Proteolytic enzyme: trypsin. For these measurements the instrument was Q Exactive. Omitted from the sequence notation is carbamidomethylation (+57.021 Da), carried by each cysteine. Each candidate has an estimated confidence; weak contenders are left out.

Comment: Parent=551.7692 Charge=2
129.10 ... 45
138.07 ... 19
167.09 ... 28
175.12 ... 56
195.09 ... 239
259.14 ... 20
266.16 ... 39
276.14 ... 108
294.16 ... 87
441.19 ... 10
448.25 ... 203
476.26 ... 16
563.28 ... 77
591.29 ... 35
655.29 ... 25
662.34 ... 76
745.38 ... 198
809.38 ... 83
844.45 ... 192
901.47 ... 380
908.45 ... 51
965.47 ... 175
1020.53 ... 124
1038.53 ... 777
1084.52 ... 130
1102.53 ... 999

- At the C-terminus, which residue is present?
  R, that is, arginine.

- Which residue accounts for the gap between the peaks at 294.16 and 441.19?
  The interval measures 147.03 and matches methionine (M) with oxidation, residue mass 147.04.

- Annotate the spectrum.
  y1 = 175.12, y4 = 448.25, y5 = 563.28, y6 = 662.34, y7 = 809.38, y8 = 908.45, y9 = 965.47, b2 = 195.09, b3 = 294.16, b4 = 441.19, b6 = 655.29, y2-NH3 = 259.14, y7-CH4SO = 745.38, y8-CH4SO = 844.45, y9-CH4SO = 901.47, b3-H2O = 276.14, b5-CH4SO = 476.26, b6-CH4SO = 591.29, a2 = 167.09, a3 = 266.16, precursor = 1102.53

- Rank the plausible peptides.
  1) HGVM(ox)VDATTR [0.99]

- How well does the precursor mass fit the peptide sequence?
  The mass error is +0.1 ppm, as the calculated m/z is 551.7691.

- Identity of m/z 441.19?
  The m/z 441.19 peak is b4, meaning the first 4 residues (HGVM), charge 1+.